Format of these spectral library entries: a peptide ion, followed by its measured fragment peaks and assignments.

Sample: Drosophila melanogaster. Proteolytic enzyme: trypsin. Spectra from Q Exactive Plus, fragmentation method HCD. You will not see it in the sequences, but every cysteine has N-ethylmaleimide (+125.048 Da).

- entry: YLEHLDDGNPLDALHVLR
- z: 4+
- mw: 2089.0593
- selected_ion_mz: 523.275
|| MZ || INTENSITY || annotation ||
|| 175.119 || 127 || y1 ||
|| 183.149 || 279 || internal PL-CO ||
|| 211.144 || 102 || internal PL ||
|| 221.104 || 39 ||  ||
|| 249.098 || 90 || internal EH-H2O ||
|| 249.160 || 425 || a2 ||
|| 251.150 || 39 || internal HL ||
|| 259.181 || 41 ||  ||
|| 262.669 || 209 || y4++ ||
|| 267.109 || 122 || internal EH ||
|| 277.155 || 107 || b2 ||
|| 288.203 || 128 || y2 ||
|| 300.156 || 46 || internal LDA ||
|| 319.211 || 55 || y5++ ||
|| 326.171 || 214 || internal PLD ||
|| 329.150 || 46 ||  ||
|| 345.210 || 670 || y9+++ ||
|| 354.730 || 109 || y6++ ||
|| 371.873 || 354 ||  ||
|| 380.193 || 124 || internal LEH ||
|| 387.272 || 302 || y3 ||
|| 397.208 || 100 || internal PLDA ||
|| 412.243 || 262 || y7++ ||
|| 443.701 || 46 || b7++ ||
|| 468.785 || 319 || y8++ ||
|| 495.222 || 41 || internal EHLD ||
|| 510.293 || 43 || internal PLDAL ||
|| 515.265 || 51 || a4 ||
|| 517.312 || 1000 || y9++ ||
|| 529.233 || 58 || b9++ ||
|| 543.257 || 84 || b4 ||
|| 556.623 || 42 ||  ||
|| 562.297 || 59 || y15+++ ||
|| 592.237 || 43 ||  ||
|| 593.634 || 52 ||  ||
|| 599.310 || 49 ||  ||
|| 599.639 || 97 ||  ||
|| 605.314 || 38 || y16+++ ||
|| 608.301 || 39 ||  ||
|| 610.246 || 41 ||  ||
|| 628.342 || 45 || a5 ||
|| 637.335 || 59 ||  ||
|| 637.415 || 168 || y5 ||
|| 637.665 || 86 ||  ||
|| 643.007 || 75 || y17+++ ||
|| 652.269 || 49 ||  ||
|| 656.341 || 66 || b5 ||
|| 667.269 || 40 ||  ||
|| 708.452 || 226 || y6 ||
|| 763.297 || 49 ||  ||
|| 771.367 || 80 || b6 ||
|| 780.352 || 53 ||  ||
|| 781.308 || 115 ||  ||
|| 823.479 || 634 || y7 ||
|| 849.373 || 40 ||  ||
|| 886.394 || 78 || b7 ||
|| 894.395 || 119 ||  ||
|| 936.563 || 196 || y8 ||
|| 943.416 || 342 || b8 ||
|| 946.549 || 55 ||  ||
|| 960.443 || 55 ||  ||
|| 1033.616 || 89 || y9 ||
|| 1040.437 || 45 || b9-NH3 ||
|| 1057.459 || 204 || b9 ||
How sure: confident

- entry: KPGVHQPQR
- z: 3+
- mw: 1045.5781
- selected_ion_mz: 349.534
|| MZ || INTENSITY || annotation ||
|| 74.061 || 14 ||  ||
|| 84.045 || 77 || immonium Q-NH3 ||
|| 84.082 || 1000 || immonium K-NH3 ||
|| 86.097 || 35 ||  ||
|| 97.239 || 24 ||  ||
|| 101.072 || 144 || immonium Q ||
|| 101.108 || 28 || a1 ||
|| 110.072 || 99 || immonium H ||
|| 127.087 || 13 || internal PG-CO ||
|| 129.103 || 145 ||  ||
|| 155.082 || 76 || internal PG ||
|| 175.119 || 88 || y1 ||
|| 185.128 || 12 ||  ||
|| 187.144 || 15 ||  ||
|| 200.619 || 53 || y3++ ||
|| 226.155 || 24 || b2 ||
|| 237.645 || 21 ||  ||
|| 246.159 || 12 ||  ||
|| 247.622 || 20 ||  ||
|| 254.150 || 29 || internal PGV ||
|| 255.643 || 108 ||  ||
|| 260.156 || 52 || b5++ ||
|| 266.125 || 21 || internal HQ ||
|| 268.669 || 43 ||  ||
|| 286.152 || 17 || y2-NH3 ||
|| 301.160 || 11 ||  ||
|| 301.675 || 15 ||  ||
|| 303.178 || 17 || y2 ||
|| 306.835 || 33 || y8+++ ||
|| 310.188 || 22 ||  ||
|| 315.674 || 39 || b6-NH3++ ||
|| 324.185 || 39 || b6++ ||
|| 333.178 || 87 || y5++ ||
|| 337.854 || 12 ||  ||
|| 338.518 || 25 ||  ||
|| 343.530 || 18 || p-H2O+++ ||
|| 343.858 || 130 || p-NH3+++ ||
|| 363.214 || 32 ||  ||
|| 365.219 || 20 || b4-NH3 ||
|| 372.180 || 12 ||  ||
|| 375.215 || 12 ||  ||
|| 382.221 || 14 || y3-H2O ||
|| 382.713 || 19 || y6++ ||
|| 391.209 || 54 || internal PGVH ||
|| 400.231 || 354 || y3 ||
|| 402.711 || 19 || y7-NH3++ ||
|| 408.237 || 21 ||  ||
|| 411.222 || 79 || y7++ ||
|| 450.745 || 29 ||  ||
|| 451.236 || 136 || y8-NH3++ ||
|| 459.749 || 672 || y8++ ||
|| 474.249 || 12 ||  ||
|| 498.279 || 12 ||  ||
|| 501.263 || 16 ||  ||
|| 501.296 || 12 || b5-H2O ||
|| 502.276 || 36 || b5-NH3 ||
|| 510.281 || 17 || y4-H2O ||
|| 511.260 || 25 || y4-NH3 ||
|| 519.268 || 39 || internal PGVHQ ||
|| 519.306 || 68 || b5 ||
|| 528.289 || 105 || y4 ||
|| 585.314 || 18 ||  ||
|| 665.349 || 82 || y5 ||
|| 821.441 || 23 || y7 ||
How sure: confident

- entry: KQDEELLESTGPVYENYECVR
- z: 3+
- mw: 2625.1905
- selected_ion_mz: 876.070
|| MZ || INTENSITY || annotation ||
|| 185.128 || 93 ||  ||
|| 187.144 || 68 ||  ||
|| 197.129 || 110 || internal PV ||
|| 215.139 || 102 || internal EL-CO ||
|| 226.155 || 87 ||  ||
|| 243.134 || 100 || internal EL ||
|| 244.166 || 116 ||  ||
|| 254.150 || 95 || internal GPV ||
|| 274.188 || 65 || y2 ||
|| 293.113 || 91 || internal YE ||
|| 369.178 || 96 ||  ||
|| 387.188 || 91 ||  ||
|| 428.725 || 67 || b7++ ||
|| 429.199 || 74 ||  ||
|| 440.150 || 133 ||  ||
|| 468.247 || 80 ||  ||
|| 500.236 || 75 ||  ||
|| 502.242 || 147 || y3 ||
|| 553.229 || 77 ||  ||
|| 569.277 || 105 ||  ||
|| 606.793 || 82 || b11-H2O++ ||
|| 630.273 || 126 || b5 ||
|| 631.288 || 270 || y4 ||
|| 697.795 || 68 ||  ||
|| 698.815 || 444 || y10++ ||
|| 725.348 || 68 || b6-H2O ||
|| 727.324 || 173 || y11++ ||
|| 743.357 || 398 || b6 ||
|| 765.389 || 83 ||  ||
|| 794.350 || 264 || y5 ||
|| 796.352 || 70 ||  ||
|| 836.430 || 157 ||  ||
|| 845.440 || 78 ||  ||
|| 856.443 || 354 || b7 ||
|| 862.430 || 68 ||  ||
|| 866.432 || 86 ||  ||
|| 870.467 || 62 ||  ||
|| 871.141 || 73 ||  ||
|| 891.447 || 93 ||  ||
|| 908.393 || 515 || y6 ||
|| 949.518 || 91 ||  ||
|| 985.484 || 413 || b8 ||
|| 998.462 || 68 || b17++ ||
|| 999.999 || 113 ||  ||
|| 1037.436 || 639 || y7 ||
|| 1054.503 || 101 || b9-H2O ||
|| 1072.519 || 116 || b9 ||
|| 1134.532 || 130 ||  ||
|| 1135.575 || 248 ||  ||
|| 1149.539 || 104 ||  ||
|| 1155.643 || 228 ||  ||
|| 1171.665 || 76 ||  ||
|| 1173.563 || 166 || b10 ||
|| 1200.500 || 1000 || y8 ||
|| 1212.576 || 108 || b11-H2O ||
|| 1230.587 || 328 || b11 ||
|| 1264.618 || 214 ||  ||
|| 1299.570 || 161 || y9 ||
|| 1363.681 || 71 ||  ||
|| 1394.586 || 89 ||  ||
|| 1396.622 || 562 || y10 ||
|| 1426.711 || 146 || b13 ||
|| 1453.645 || 272 || y11 ||
|| 1641.719 || 63 || y13 ||
How sure: confident